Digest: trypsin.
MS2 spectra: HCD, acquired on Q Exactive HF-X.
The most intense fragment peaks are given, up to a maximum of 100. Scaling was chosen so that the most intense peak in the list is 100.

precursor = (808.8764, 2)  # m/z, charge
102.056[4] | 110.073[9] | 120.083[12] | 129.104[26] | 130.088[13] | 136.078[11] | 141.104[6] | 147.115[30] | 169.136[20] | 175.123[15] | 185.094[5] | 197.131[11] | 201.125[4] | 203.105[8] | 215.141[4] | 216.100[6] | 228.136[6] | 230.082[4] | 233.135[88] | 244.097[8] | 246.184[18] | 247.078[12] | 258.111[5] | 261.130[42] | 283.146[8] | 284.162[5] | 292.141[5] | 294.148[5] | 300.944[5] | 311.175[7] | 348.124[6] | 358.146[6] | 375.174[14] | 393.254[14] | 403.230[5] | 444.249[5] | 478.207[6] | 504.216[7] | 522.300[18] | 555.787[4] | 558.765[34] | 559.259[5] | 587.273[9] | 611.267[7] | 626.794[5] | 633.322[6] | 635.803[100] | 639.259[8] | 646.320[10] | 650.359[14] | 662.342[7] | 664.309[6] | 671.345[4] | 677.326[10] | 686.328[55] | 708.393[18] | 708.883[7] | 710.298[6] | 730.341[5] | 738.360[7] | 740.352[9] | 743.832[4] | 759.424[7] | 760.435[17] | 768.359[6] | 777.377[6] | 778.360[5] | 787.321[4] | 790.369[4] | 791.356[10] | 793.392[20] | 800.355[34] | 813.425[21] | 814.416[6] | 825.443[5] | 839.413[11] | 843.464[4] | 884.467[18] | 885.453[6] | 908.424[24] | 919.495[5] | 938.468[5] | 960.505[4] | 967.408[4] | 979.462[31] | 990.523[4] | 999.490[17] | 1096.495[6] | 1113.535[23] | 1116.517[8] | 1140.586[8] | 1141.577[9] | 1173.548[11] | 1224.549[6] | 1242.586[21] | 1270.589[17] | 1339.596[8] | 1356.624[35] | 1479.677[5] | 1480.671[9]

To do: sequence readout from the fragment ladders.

Given a precursor m/z of 808.8764 and a charge of 2+, the neutral mass equals 1615.738 Da.

Start at 19.018 (water plus a proton) and follow the y series from the C-terminus:
y1 147.115: +128.097 = K
y2 246.184: +99.069 = V
y3 393.254: +147.070 = F
y4 522.300: +129.046 = E
y5 650.359: +128.059 = Q
y6 813.425: +163.066 = Y
y7 884.467: +71.042 = A
y8 999.490: +115.023 = D
y9 1113.535: +114.045 = N
y10 1242.586: +129.051 = E
y11 1356.624: +114.038 = N
Step from the final y ion to the whole peptide (MH+): 260.12 = a mass that would fit L/I + M(+15.99), or P + Y

Here is the b series, read from the N-terminus and starting from a proton (1.007):
b2 261.130: +260.123 = a mass that would fit L/I + M(+15.99), or P + Y
b3 375.174: +114.044 = N
b4 504.216: +129.042 = E

The steps fix (260.123 Da)NENDAYQEFVK, where a mass stands for residues that they leave open.

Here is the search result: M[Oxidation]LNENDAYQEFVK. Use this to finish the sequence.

- M[Oxidation]L: calculated 260.119, observed 260.123
Whole peptide: calculated 1615.719 Da, measured 1615.738.

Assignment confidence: almost certain
Matched peaks: 102.056 [immonium E] | 120.083 [immonium F] | 129.104 [y1-H2O] | 130.088 [y1-NH3] | 136.078 [immonium Y] | 147.115 [y1] | 197.131 [b2-CH4SO] | 233.135 [a2] | 246.184 [y2] | 261.130 [b2] | 311.175 [b3-CH4SO] | 358.146 [b3-NH3] | 375.174 [b3] | 393.254 [y3] | 504.216 [b4] | 522.300 [y4] | 650.359 [y5] | 813.425 [y6] | 884.467 [y7] | 999.490 [y8] | 1113.535 [y9] | 1242.586 [y10] | 1339.596 [y11-NH3] | 1356.624 [y11]